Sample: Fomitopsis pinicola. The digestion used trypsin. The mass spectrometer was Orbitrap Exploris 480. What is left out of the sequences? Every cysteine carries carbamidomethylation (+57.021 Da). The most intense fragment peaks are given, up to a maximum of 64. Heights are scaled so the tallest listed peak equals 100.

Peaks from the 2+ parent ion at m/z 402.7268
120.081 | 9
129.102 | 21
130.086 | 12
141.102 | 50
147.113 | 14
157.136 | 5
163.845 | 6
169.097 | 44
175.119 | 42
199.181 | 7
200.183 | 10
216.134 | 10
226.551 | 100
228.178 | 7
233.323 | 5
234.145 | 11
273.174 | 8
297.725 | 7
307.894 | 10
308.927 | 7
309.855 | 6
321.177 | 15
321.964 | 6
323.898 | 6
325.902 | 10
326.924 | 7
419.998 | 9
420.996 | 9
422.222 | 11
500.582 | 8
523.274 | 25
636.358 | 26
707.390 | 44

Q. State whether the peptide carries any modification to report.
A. No reportable modification.

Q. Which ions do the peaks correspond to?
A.
ion	m/z
a(2)	141.10
b(2)	169.10
y(7)	707.39
y(6)	636.36
y(5)	523.27
y(1)-H2O	129.10
y(3)	321.18
y(1)	147.11
y(1)-NH3	130.09
y(2)	234.15
y(4)	422.22
y(2)-H2O	216.13

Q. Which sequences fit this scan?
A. PAITTSSK (99%)

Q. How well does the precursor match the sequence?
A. The m/z should be 402.7267 in theory, so the error is +0.2 ppm.

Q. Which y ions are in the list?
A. y1, y2, y3, y4, y5, y6 and y7.